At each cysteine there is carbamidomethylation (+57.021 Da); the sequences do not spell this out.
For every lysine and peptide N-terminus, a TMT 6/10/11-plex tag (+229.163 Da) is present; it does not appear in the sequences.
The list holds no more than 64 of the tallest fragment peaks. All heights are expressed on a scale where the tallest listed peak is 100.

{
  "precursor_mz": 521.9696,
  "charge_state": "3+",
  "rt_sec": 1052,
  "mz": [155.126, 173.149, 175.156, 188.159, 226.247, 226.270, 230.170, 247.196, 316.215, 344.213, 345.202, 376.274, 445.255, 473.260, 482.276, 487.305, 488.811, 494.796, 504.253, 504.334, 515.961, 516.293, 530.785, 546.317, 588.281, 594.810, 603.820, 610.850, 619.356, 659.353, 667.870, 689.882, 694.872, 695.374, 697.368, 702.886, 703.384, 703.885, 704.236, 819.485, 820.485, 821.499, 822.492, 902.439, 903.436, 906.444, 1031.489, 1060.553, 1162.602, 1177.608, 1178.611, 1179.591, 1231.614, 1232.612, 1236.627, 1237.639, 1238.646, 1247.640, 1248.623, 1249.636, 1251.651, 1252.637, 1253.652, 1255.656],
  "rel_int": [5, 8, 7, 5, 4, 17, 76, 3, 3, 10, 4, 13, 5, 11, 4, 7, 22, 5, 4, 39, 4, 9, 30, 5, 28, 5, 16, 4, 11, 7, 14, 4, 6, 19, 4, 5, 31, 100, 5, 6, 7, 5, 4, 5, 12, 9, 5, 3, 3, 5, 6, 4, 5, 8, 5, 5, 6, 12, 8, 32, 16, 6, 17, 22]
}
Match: NEDKDQK
Reliability: almost certain, 99%
Calculated monoisotopic mass: 1562.8873 Da
Precursor error: -0.2 ppm
Intensity explained: 37%
Cleavages seen: 6 of 6
Observed mass: 1562.887 Da
Marked peaks: 230.170 is whole tag, 316.215 is a1, 344.213 is b1, 376.274 is y1, 445.255 is a2, 473.260 is b2, 487.305 is y2-NH3, 488.811 is y4(2+), 504.334 is y2, 515.961 is p-H2O(3+), 516.293 is p-NH3(3+), 530.785 is b5(2+), 546.317 is y5(2+), 588.281 is b3, 594.810 is b6(2+), 610.850 is y6(2+), 619.356 is y3, 1060.553 is b5

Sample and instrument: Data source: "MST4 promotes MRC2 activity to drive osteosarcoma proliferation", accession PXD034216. The specimen is from Homo sapiens. The sample: strain: SaOS-2; material: osteosarcoma cells; tmt mix: MST4 overexpression and empty vector control, three replicates each. Enzymatic digestion was performed using trypsin. Setup: Orbitrap Fusion, HCD.